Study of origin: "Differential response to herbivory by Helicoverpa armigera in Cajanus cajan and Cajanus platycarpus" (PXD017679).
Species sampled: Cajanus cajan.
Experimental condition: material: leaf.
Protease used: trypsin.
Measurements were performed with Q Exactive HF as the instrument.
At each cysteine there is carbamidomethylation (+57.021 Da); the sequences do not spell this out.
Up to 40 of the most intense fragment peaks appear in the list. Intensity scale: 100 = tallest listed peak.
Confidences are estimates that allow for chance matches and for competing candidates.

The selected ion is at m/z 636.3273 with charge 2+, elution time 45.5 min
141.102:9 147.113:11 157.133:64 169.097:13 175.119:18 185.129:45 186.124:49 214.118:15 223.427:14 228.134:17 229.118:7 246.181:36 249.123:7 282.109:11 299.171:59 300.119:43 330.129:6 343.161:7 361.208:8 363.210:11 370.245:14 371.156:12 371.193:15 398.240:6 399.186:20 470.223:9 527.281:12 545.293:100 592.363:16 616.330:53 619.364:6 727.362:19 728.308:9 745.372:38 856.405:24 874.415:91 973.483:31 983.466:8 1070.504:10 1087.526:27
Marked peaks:
ion	m/z
y1 +K	147.113
y2 +V	246.181
y3 +D	361.208
y5 +PS	545.293
y6 +A	616.330
y7 +E	745.372
y8 +E	874.415
y9 +V	973.483
y10 +N	1087.526
b2 +AL	185.129
b3 +N	299.171
b4 +V	398.240
b5 +E	527.281
b7 +EA	727.362
y8-H2O	856.405
y10-NH3	1070.504
a2	157.133
a4	370.245
internal AP-CO	141.102
internal AP	169.097
internal NV-CO	186.124
internal NV	214.118
internal LN	228.134
internal VE	229.118
internal PSD-H2O	282.109
internal PSD	300.119
internal EEA	330.129
internal NVE	343.161
internal APSD	371.156
internal PSDV	399.186
ID: ALNVEEAPSDVK
Est. probability: 0.99
Lower-ranked matches: -
Monoisotopic mass: 1270.6405 Da
Error: -0.4 ppm
Intensity explained: 88%
Backbone bonds with an ion: 9 of 11
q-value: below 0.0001
Taxon: Cajanus cajan
Observed mass: 1270.640 Da
Order not fixed by the main ion series: A1-L2, P8-S9